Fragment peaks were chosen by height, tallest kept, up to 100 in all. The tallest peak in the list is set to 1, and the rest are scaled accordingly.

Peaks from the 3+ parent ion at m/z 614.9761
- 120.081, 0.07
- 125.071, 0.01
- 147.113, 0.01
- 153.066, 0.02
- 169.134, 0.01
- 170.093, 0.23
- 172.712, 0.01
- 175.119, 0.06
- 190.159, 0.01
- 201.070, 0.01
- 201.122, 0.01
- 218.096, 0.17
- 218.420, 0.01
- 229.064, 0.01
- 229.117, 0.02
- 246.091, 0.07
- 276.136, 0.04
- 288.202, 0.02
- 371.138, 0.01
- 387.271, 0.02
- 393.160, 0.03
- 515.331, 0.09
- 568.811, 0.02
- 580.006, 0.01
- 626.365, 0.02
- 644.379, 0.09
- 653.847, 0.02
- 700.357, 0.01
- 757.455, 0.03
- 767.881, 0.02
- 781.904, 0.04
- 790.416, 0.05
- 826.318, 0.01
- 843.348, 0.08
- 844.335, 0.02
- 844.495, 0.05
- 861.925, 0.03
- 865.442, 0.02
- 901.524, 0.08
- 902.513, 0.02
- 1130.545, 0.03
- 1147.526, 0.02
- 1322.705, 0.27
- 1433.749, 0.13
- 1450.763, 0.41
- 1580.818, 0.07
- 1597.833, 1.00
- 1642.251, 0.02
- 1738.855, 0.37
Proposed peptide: unidentified

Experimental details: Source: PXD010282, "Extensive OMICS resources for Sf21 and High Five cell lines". Species in the dataset: Spodoptera frugiperda and Trichoplusia ni. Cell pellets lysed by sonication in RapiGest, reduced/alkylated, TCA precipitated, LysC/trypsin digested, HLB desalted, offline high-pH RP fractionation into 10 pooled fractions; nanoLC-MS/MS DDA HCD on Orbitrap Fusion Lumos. Sample conditions: strain: High Five; material: cells; extract: tryptic peptides, high pH reversed-phase prefractionated; method: MaxQuant Andromeda peak list, HCD FTMS. The digestion used trypsin. These are deconvoluted peaks, so an ion of higher charge, the precursor included, can appear at its 1+ m/z.